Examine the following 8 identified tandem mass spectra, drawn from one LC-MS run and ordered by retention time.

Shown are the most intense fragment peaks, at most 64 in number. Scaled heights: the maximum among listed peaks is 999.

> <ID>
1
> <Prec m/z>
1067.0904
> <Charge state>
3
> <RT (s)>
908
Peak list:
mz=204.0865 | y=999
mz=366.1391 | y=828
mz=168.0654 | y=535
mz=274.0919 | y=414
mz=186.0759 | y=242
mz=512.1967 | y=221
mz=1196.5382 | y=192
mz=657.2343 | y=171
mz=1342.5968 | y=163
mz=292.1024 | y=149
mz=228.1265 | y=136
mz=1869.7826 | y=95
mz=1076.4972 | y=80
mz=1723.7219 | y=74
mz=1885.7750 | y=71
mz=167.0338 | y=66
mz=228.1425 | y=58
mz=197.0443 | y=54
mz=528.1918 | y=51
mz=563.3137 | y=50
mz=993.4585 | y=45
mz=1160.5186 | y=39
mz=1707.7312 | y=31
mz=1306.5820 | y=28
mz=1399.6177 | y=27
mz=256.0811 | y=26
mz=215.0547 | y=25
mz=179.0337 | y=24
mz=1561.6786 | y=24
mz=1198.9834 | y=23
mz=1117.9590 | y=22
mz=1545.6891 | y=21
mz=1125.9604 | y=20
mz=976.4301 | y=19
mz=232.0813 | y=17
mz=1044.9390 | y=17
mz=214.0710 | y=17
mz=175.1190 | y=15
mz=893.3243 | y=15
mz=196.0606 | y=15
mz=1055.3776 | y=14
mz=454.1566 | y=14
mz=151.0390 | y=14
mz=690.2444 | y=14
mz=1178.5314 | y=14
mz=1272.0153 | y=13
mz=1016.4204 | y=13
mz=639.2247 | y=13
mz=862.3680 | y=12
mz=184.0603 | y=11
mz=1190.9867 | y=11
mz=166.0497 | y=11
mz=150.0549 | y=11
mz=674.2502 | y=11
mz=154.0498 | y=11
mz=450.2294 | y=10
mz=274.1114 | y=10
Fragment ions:
175.1190: y1
450.2294: y4
563.3137: y5
168.0654: oxonium HexNAc-2H2O
186.0759: oxonium HexNAc-H2O
204.0865: oxonium HexNAc
274.0919: oxonium NeuAc-H2O
292.1024: oxonium NeuAc
366.1391: oxonium HexHexNAc
512.1967: oxonium HexHexNAcFuc
528.1918: oxonium Hex2HexNAc
657.2343: oxonium HexHexNAcNeuAc
862.3680: Y4²⁺
993.4585: Y0
1196.5382: Y1
1342.5968: Y1+Fuc
1399.6177: Y2
1545.6891: Y2+Fuc
1561.6786: Y3
1723.7219: Y4
1885.7750: Y5
Call: NNSDISSTR, glycosylated (about 2206 Da of glycan, composition uncertain)
Reliability: probable

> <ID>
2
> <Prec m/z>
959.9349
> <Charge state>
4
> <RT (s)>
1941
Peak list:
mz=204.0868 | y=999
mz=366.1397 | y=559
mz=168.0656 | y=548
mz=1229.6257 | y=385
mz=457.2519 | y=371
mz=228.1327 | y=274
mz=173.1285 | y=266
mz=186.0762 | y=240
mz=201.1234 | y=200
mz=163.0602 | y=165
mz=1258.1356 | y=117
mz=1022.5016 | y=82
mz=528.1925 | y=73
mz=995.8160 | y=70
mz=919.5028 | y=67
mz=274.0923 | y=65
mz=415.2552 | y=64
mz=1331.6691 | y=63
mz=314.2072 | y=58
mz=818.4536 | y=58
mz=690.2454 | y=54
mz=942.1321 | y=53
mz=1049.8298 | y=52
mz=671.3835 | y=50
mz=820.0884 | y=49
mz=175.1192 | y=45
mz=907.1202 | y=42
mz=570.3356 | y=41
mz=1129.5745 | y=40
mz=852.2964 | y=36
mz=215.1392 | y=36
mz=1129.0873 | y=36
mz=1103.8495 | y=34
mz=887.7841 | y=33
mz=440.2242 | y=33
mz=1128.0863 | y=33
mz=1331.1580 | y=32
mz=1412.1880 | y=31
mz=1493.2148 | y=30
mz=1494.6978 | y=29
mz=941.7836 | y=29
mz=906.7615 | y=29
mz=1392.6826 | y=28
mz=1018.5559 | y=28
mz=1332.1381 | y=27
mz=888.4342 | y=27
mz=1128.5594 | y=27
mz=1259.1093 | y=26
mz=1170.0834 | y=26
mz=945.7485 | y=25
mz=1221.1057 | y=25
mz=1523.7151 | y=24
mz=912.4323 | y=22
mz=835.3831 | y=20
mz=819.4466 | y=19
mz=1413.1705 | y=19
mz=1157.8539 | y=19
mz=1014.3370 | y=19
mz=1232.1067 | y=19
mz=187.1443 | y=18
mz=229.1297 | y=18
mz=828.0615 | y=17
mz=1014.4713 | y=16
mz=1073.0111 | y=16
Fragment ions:
175.1192: y1
457.2519: y4
229.1297: y4²⁺
570.3356: y5
671.3835: y6
818.4536: y7
919.5028: y8
201.1234: b2
314.2072: b3
415.2552: b4
440.2242: y4-NH3
173.1285: a2
168.0656: oxonium HexNAc-2H2O
186.0762: oxonium HexNAc-H2O
204.0868: oxonium HexNAc
366.1397: oxonium HexHexNAc
528.1925: oxonium Hex2HexNAc
820.0884: Y1³⁺
887.7841: Y2³⁺
995.8160: Y4³⁺
1049.8298: Y5³⁺
1128.0863: Y0²⁺
1229.6257: Y1²⁺
1331.1580: Y2²⁺
1412.1880: Y3²⁺
1493.2148: Y4²⁺
187.1443: int. LT-CO
215.1392: int. LT
1331.6691: Y2²⁺+i
Call: TVLTPATNHMGNVTFTIPANR plus an N-glycan near 1582 Da; its composition is open
Reliability: probable

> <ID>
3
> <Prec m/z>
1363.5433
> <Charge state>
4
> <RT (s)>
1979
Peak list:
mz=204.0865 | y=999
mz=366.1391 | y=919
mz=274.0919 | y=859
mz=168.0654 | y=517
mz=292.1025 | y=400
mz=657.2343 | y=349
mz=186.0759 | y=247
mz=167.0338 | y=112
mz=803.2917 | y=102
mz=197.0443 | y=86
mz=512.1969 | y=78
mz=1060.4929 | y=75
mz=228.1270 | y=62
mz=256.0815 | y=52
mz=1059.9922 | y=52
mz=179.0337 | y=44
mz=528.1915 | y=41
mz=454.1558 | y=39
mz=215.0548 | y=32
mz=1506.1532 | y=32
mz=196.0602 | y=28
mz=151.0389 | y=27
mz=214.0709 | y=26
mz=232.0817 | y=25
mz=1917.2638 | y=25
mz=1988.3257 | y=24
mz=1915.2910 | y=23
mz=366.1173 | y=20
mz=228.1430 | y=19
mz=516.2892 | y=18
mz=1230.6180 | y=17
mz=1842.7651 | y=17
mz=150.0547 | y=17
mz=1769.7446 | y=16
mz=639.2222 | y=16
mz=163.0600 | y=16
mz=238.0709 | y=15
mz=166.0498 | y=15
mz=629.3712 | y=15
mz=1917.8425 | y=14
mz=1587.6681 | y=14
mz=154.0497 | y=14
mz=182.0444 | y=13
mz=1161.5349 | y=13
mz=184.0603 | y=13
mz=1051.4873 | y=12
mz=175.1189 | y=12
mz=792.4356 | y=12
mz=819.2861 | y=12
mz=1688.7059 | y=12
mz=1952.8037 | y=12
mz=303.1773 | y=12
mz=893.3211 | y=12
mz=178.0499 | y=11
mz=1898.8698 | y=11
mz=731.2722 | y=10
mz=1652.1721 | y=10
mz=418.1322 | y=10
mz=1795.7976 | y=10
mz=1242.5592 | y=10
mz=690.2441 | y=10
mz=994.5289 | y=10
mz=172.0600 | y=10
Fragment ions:
175.1189: y1
303.1773: y2
516.2892: y4
629.3712: y5
792.4356: y6
994.5289: y8
168.0654: oxonium HexNAc-2H2O
186.0759: oxonium HexNAc-H2O
204.0865: oxonium HexNAc
274.0919: oxonium NeuAc-H2O
292.1025: oxonium NeuAc
366.1391: oxonium HexHexNAc
512.1969: oxonium HexHexNAcFuc
528.1915: oxonium Hex2HexNAc
657.2343: oxonium HexHexNAcNeuAc
1059.9922: Y1²⁺
1161.5349: Y2²⁺
1242.5592: Y3²⁺
1060.4929: Y1²⁺+i
Call: QDQC[+57.0215]IYN[+3534.2430]TTYLNVQR selected as M+1
Reliability: probable
Monoisotopic mass: 5449.1324 Da
Bond coverage: 6 of 14

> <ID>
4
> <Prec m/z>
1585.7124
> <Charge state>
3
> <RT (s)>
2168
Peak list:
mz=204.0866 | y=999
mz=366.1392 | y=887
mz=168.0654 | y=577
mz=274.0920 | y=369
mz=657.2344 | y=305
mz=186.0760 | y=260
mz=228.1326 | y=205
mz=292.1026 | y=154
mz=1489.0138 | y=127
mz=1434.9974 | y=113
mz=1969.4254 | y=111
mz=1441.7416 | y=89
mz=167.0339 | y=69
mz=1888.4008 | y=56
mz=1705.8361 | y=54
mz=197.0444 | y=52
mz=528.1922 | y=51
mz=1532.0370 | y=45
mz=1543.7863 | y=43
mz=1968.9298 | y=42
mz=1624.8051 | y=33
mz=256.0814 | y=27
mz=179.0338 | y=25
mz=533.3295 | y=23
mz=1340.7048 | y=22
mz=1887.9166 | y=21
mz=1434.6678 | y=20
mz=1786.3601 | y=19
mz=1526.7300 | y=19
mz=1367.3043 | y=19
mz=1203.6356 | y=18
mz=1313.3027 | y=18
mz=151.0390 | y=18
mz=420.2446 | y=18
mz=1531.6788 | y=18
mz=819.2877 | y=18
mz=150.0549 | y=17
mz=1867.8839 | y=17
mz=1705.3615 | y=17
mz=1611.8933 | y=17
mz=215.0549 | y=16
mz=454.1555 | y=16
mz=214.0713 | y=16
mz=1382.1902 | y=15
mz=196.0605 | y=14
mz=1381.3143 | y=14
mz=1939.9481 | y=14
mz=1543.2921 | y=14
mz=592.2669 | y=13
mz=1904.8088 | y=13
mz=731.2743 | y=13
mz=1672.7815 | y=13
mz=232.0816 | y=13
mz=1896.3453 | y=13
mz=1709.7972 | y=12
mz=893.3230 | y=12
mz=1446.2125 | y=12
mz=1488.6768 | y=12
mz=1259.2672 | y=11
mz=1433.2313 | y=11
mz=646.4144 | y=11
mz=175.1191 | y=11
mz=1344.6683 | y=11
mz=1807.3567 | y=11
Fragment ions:
420.2446: y4
533.3295: y5
646.4144: y6
1203.6356: y10
592.2669: b5
168.0654: oxonium HexNAc-2H2O
186.0760: oxonium HexNAc-H2O
204.0866: oxonium HexNAc
274.0920: oxonium NeuAc-H2O
292.1026: oxonium NeuAc
366.1392: oxonium HexHexNAc
528.1922: oxonium Hex2HexNAc
657.2344: oxonium HexHexNAcNeuAc
1441.7416: Y1²⁺
1543.2921: Y2²⁺
1786.3601: Y5²⁺
228.1326: int. NL
1543.7863: Y2²⁺+i
Call: MVSHHN[+2075.7299]LTTGATLINEQWLLTTAK
Reliability: probable
Monoisotopic mass: 4754.1149 Da
Precursor error: +0.1 ppm
Bond coverage: 5 of 23

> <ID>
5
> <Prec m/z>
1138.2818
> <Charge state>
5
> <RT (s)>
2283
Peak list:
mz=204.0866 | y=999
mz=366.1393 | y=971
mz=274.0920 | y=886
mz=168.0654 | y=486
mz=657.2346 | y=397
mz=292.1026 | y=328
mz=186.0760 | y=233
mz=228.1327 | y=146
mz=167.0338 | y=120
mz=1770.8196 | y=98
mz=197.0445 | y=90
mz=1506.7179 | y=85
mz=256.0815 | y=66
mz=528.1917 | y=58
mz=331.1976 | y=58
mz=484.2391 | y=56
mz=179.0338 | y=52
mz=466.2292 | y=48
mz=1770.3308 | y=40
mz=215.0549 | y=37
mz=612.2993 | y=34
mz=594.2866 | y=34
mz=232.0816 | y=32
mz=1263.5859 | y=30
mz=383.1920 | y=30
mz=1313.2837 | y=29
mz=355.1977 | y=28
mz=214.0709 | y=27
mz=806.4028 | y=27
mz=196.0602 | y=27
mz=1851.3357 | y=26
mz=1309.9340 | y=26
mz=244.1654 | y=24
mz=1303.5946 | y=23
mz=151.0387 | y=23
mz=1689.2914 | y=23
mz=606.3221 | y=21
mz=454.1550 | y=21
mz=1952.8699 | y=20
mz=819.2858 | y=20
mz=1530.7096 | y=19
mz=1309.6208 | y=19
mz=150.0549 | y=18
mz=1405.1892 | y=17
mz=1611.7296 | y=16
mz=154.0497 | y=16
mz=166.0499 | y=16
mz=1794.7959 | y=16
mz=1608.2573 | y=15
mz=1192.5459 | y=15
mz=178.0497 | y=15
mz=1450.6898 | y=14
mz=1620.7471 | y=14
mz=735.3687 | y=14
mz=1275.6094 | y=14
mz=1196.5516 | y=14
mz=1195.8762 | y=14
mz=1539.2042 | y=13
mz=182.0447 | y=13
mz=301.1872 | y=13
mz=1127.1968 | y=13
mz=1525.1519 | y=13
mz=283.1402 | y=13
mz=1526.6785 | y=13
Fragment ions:
244.1654: y2
331.1976: y3
606.3221: y5
735.3687: y6
806.4028: y7
1192.5459: y10
1263.5859: y11
168.0654: oxonium HexNAc-2H2O
186.0760: oxonium HexNAc-H2O
204.0866: oxonium HexNAc
274.0920: oxonium NeuAc-H2O
292.1026: oxonium NeuAc
366.1393: oxonium HexHexNAc
528.1917: oxonium Hex2HexNAc
657.2346: oxonium HexHexNAcNeuAc
1405.1892: Y0²⁺
1506.7179: Y1²⁺
1608.2573: Y2²⁺
1689.2914: Y3²⁺
1851.3357: Y5²⁺
228.1327: int. NI
Call: LPTQNITFQTESSVAEQEAEFQSPK plus an N-glycan near 2878 Da; its composition is open
Reliability: probable

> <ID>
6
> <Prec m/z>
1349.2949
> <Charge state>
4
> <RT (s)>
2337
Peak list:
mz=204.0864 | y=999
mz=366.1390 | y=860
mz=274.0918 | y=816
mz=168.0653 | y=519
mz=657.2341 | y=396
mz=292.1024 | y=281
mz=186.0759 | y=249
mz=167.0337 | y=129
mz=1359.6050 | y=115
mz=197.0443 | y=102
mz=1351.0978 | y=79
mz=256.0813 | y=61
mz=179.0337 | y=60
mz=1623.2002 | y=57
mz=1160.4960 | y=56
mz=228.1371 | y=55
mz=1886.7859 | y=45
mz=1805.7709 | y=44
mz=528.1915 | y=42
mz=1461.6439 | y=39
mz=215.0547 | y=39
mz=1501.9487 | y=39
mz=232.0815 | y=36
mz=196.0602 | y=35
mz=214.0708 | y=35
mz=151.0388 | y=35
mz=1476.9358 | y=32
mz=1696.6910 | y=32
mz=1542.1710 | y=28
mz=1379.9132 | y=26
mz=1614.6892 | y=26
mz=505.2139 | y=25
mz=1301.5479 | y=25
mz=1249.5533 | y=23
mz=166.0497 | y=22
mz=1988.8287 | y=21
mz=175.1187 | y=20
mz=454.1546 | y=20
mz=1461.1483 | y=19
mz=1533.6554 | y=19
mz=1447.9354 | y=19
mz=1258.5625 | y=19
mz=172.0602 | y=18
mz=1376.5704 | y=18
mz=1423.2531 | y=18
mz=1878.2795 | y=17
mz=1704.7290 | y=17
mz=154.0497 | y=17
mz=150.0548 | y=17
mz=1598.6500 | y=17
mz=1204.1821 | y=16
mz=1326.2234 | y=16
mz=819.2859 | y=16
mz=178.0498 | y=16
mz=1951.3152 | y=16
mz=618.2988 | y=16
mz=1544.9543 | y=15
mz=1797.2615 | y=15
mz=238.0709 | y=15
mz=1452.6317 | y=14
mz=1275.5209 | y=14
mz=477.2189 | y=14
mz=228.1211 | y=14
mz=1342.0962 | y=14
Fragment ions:
175.1187: y1
1160.4960: y9
1275.5209: y10
1376.5704: y11
505.2139: b4-NH3
618.2988: b5-NH3
168.0653: oxonium HexNAc-2H2O
186.0759: oxonium HexNAc-H2O
204.0864: oxonium HexNAc
274.0918: oxonium NeuAc-H2O
292.1024: oxonium NeuAc
366.1390: oxonium HexHexNAc
528.1915: oxonium Hex2HexNAc
657.2341: oxonium HexHexNAcNeuAc
1359.6050: Y1²⁺
1461.1483: Y2²⁺
1542.1710: Y3²⁺
1623.2002: Y4²⁺
1461.6439: Y2²⁺+i
Call: QQQHLFGSNVTDC[+57.0215]SGNFC[+57.0215]LFR carrying about 2879 Da of N-glycan of unsettled composition
Reliability: probable

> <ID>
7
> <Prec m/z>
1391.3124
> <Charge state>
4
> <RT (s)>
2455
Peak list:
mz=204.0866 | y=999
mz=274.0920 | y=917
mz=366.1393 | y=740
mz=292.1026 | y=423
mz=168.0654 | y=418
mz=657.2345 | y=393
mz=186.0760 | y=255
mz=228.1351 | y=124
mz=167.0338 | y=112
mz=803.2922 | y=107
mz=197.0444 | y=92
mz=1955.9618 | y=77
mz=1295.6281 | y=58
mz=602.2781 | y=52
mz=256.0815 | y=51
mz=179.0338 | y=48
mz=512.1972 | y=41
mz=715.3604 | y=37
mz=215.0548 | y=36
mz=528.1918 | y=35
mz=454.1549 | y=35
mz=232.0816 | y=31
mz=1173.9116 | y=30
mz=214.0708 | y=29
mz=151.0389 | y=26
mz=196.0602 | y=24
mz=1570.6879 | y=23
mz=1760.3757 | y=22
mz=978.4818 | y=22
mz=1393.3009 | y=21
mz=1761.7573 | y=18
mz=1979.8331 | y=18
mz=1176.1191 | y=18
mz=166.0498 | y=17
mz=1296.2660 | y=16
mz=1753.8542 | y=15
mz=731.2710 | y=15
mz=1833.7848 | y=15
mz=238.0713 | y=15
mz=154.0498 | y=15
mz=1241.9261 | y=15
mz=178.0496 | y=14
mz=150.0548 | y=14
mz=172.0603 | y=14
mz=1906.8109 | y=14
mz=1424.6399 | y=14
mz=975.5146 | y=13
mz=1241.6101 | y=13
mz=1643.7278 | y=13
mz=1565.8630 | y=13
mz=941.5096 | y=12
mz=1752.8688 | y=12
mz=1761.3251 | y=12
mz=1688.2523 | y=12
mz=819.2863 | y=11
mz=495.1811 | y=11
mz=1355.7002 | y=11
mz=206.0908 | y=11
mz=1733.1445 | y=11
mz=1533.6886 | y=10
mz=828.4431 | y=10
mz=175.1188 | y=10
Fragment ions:
602.2781: y5
715.3604: y6
828.4431: y7
975.5146: y8
168.0654: oxonium HexNAc-2H2O
186.0760: oxonium HexNAc-H2O
204.0866: oxonium HexNAc
274.0920: oxonium NeuAc-H2O
292.1026: oxonium NeuAc
366.1393: oxonium HexHexNAc
512.1972: oxonium HexHexNAcFuc
528.1918: oxonium Hex2HexNAc
657.2345: oxonium HexHexNAcNeuAc
978.4818: Y1²⁺
1752.8688: Y0
1955.9618: Y1
Call: YTGNASALFILPDQDK carrying about 3809 Da of N-glycan of unsettled composition
Reliability: probable

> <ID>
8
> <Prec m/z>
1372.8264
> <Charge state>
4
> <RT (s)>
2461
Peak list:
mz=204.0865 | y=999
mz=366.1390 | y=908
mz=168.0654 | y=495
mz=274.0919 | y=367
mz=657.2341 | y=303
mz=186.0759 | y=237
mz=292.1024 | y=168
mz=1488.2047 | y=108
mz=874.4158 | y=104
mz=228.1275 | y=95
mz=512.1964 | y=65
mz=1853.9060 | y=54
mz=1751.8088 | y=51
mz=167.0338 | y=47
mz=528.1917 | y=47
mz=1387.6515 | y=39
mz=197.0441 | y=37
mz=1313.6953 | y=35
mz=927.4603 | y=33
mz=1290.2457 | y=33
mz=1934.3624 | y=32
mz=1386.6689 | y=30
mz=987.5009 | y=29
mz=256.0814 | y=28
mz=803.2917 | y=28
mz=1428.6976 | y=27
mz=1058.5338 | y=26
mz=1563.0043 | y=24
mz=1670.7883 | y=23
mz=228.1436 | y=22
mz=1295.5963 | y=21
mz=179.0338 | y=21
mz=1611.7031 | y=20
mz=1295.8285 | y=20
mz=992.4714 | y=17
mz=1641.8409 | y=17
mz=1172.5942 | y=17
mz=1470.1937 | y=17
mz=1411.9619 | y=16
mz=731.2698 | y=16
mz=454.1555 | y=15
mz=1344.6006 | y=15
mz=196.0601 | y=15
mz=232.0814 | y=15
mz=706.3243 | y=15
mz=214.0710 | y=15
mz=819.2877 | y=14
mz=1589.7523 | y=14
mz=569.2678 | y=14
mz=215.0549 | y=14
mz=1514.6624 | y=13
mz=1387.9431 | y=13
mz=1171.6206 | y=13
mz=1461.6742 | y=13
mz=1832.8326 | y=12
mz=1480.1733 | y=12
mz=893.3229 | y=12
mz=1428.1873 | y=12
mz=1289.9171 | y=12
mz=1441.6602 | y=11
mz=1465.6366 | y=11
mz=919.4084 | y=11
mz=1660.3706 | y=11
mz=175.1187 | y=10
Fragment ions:
175.1187: y1
569.2678: y5
706.3243: y6
874.4158: y8
987.5009: y9
1058.5338: y10
1171.6206: y11
1313.6953: y13
1641.8409: y16
1853.9060: y18
927.4603: y18²⁺
919.4084: b9
1344.6006: b13
168.0654: oxonium HexNAc-2H2O
186.0759: oxonium HexNAc-H2O
204.0865: oxonium HexNAc
274.0919: oxonium NeuAc-H2O
292.1024: oxonium NeuAc
366.1390: oxonium HexHexNAc
512.1964: oxonium HexHexNAcFuc
528.1917: oxonium Hex2HexNAc
657.2341: oxonium HexHexNAcNeuAc
992.4714: Y1³⁺
1386.6689: Y0²⁺
1488.2047: Y1²⁺
1589.7523: Y2²⁺
1751.8088: Y4²⁺
1832.8326: Y5²⁺
Call: N[+2715.9626]ISDGFDGIPDNVDAALALPAHSYSGR
Reliability: probable
Monoisotopic mass: 5487.2776 Da
Precursor error: -0.2 ppm
Bond coverage: 11 of 26

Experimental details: Recorded for this sample: material: serum. The proteins were cleaved with trypsin. Note that fragmentation was by HCD.